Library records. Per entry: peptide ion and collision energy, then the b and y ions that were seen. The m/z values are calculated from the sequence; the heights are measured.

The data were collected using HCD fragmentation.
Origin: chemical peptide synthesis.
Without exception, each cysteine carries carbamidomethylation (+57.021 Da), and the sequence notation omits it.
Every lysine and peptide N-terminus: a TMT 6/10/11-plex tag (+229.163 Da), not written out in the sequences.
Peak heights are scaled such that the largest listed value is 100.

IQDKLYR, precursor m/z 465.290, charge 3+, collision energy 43
175.119[100] = y(1)+
338.182[14] = y(2)+
343.254[32] = b(1)+
404.766[48] = y(4)++
451.266[8] = y(3)+
462.279[6] = y(5)++
471.313[17] = b(2)+
472.302[68] = b(4)++
526.309[13] = y(6)++
528.845[20] = b(5)++
586.340[60] = b(3)+
808.524[2] = y(4)+
923.551[2] = y(5)+
1051.610[3] = y(6)+

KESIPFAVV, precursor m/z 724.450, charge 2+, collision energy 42
118.086[2] = y(1)+
217.155[7] = y(2)+
458.797[100] = b(4)++
507.323[47] = b(5)++
532.313[1] = y(5)+
580.858[69] = b(6)++
587.428[10] = b(1)+
616.376[20] = b(7)++
716.471[15] = b(2)+
803.503[33] = b(3)+
916.587[22] = b(4)+
1160.708[5] = b(6)+
1231.745[2] = b(7)+

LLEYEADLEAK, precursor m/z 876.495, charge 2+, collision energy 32
343.254[100] = b(1)+
376.276[52] = y(1)+
447.313[83] = y(2)+
456.338[58] = b(2)+
576.355[33] = y(3)+
585.381[98] = b(3)+
689.440[92] = y(4)+
748.444[37] = b(4)+
804.466[27] = y(5)+
875.504[44] = y(6)+
877.487[55] = b(5)+
948.524[23] = b(6)+
1004.546[35] = y(7)+
1063.551[96] = b(7)+
1167.609[54] = y(8)+
1176.635[28] = b(8)+
1296.652[38] = y(9)+
1305.678[44] = b(9)+
1376.715[20] = b(10)+
1409.736[44] = y(10)+

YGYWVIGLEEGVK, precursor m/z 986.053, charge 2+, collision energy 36
376.276[100] = y(1)+
393.234[30] = b(1)+
450.255[35] = b(2)+
475.344[10] = y(2)+
532.366[50] = y(3)+
613.318[77] = b(3)+
661.408[41] = y(4)+
790.451[36] = y(5)+
799.398[76] = b(4)+
898.466[94] = b(5)+
903.535[10] = y(6)+
960.556[84] = y(7)+
1011.550[45] = b(6)+
1068.572[29] = b(7)+
1073.640[63] = y(8)+
1172.709[28] = y(9)+
1181.656[10] = b(8)+
1310.698[12] = b(9)+
1358.788[12] = y(10)+
1439.741[10] = b(10)+

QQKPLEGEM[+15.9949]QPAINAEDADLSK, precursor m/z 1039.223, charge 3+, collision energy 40
358.229[50] = b(1)+
376.276[72] = y(1)+
422.276[34] = b(3)++
463.308[72] = y(2)+
470.803[6] = b(4)++
486.287[34] = b(2)+
527.345[17] = b(5)++
576.392[85] = y(3)+
591.866[44] = b(6)++
620.377[34] = b(7)++
684.898[100] = b(8)++
691.419[31] = y(4)+
758.416[17] = b(9)++
762.456[58] = y(5)+
822.445[18] = b(10)++
843.545[62] = b(3)+
877.483[34] = y(6)+
1006.525[26] = y(7)+
1053.682[10] = b(5)+
1077.562[23] = y(8)+
1182.725[18] = b(6)+
1191.605[29] = y(9)+
1239.746[9] = b(7)+
1304.690[10] = y(10)+
1368.789[25] = b(8)+
1375.727[6] = y(11)+
1472.779[15] = y(12)+

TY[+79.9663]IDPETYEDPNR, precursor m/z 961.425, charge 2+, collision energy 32
175.119[9] = y(1)+
331.218[6] = b(1)+
386.215[100] = y(3)+
501.242[6] = y(4)+
574.248[4] = b(2)+
630.284[1] = y(5)+
687.332[6] = b(3)+
793.348[1] = y(6)+
802.359[70] = b(4)+
894.395[5] = y(7)+
1028.454[4] = b(6)+
1120.491[44] = y(9)+
1235.517[2] = y(10)+
1421.608[4] = b(9)+
1536.634[17] = b(10)+

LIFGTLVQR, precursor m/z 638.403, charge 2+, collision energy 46
175.119[82] = y(1)+
303.178[13] = y(2)+
343.254[100] = b(1)+
402.246[9] = y(3)+
456.338[62] = b(2)+
515.330[8] = y(4)+
603.407[24] = b(3)+
616.378[3] = y(5)+
660.428[44] = b(4)+
673.399[12] = y(6)+
761.476[50] = b(5)+
820.468[16] = y(7)+
874.560[9] = b(6)+
933.552[12] = y(8)+

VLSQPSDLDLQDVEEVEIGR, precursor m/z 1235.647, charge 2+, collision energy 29
175.119[6] = y(1)+
232.140[10] = y(2)+
329.239[50] = b(1)+
345.224[21] = y(3)+
442.323[46] = b(2)+
474.267[10] = y(4)+
529.355[34] = b(3)+
573.336[17] = y(5)+
657.413[100] = b(4)+
702.378[14] = y(6)+
831.421[10] = y(7)+
841.498[3] = b(6)+
907.444[6] = y(16)++
930.489[49] = y(8)+
956.525[50] = b(7)+
1045.516[13] = y(9)+
1069.609[12] = b(8)+
1173.575[9] = y(10)+
1184.636[46] = b(9)+
1286.659[61] = y(11)+
1297.720[9] = b(10)+
1401.686[14] = y(12)+
1425.779[11] = b(11)+
1514.770[42] = y(13)+
1540.806[28] = b(12)+
1629.797[5] = y(14)+
1639.874[5] = b(13)+
1716.829[5] = y(15)+
1768.917[6] = b(14)+
1813.881[81] = y(16)+
1897.959[6] = b(15)+
1941.940[4] = y(17)+
1997.028[3] = b(16)+

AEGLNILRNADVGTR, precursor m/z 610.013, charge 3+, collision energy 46
175.119[70] = y(1)+
276.167[6] = y(2)+
301.207[19] = b(1)+
333.188[12] = y(3)+
430.250[20] = b(2)+
432.257[100] = y(4)+
487.271[44] = b(3)+
547.283[5] = y(5)+
548.837[3] = b(8)++
600.355[26] = b(4)+
605.859[1] = b(9)++
618.321[4] = y(6)+
641.377[2] = b(10)++
698.891[16] = b(11)++
699.894[10] = y(13)++
714.398[43] = b(5)+
732.363[8] = y(7)+
827.482[8] = b(6)+
940.567[2] = b(7)+

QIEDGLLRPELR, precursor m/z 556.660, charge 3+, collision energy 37
175.119[28] = y(1)+
257.653[3] = y(4)++
288.203[60] = y(2)+
335.703[2] = y(5)++
358.229[16] = b(1)+
392.245[2] = y(6)++
417.246[1] = y(3)+
471.313[15] = b(2)+
477.298[100] = y(8)++
514.298[34] = y(4)+
534.812[11] = y(9)++
577.840[11] = b(8)++
599.333[3] = y(10)++
600.355[11] = b(3)+
626.367[5] = b(9)++
655.875[8] = y(11)++
670.399[1] = y(5)+
690.888[54] = b(10)++
715.382[47] = b(4)+
747.430[10] = b(11)++
772.404[29] = b(5)+
885.488[15] = b(6)+
998.572[3] = b(7)+
1197.659[1] = y(10)+

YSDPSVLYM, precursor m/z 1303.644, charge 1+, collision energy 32
393.234[9] = b(1)+
480.266[6] = b(2)+
595.292[100] = b(3)+
692.345[3] = b(4)+
709.359[1] = y(6)+
779.377[18] = b(5)+
878.446[24] = b(6)+
991.530[21] = b(7)+
1154.593[7] = b(8)+

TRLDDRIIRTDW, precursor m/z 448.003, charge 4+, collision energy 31
205.097[7] = y(1)+
244.163[12] = b(2)++
320.124[3] = y(2)+
329.524[18] = b(6)+++
358.219[100] = b(4)++
415.732[35] = b(5)++
480.275[17] = y(7)++
528.972[11] = b(11)+++
537.788[50] = y(8)++
577.273[3] = y(4)+
595.302[12] = y(9)++
651.844[6] = y(10)++
690.357[10] = y(5)+
715.430[6] = b(4)+
803.441[10] = y(6)+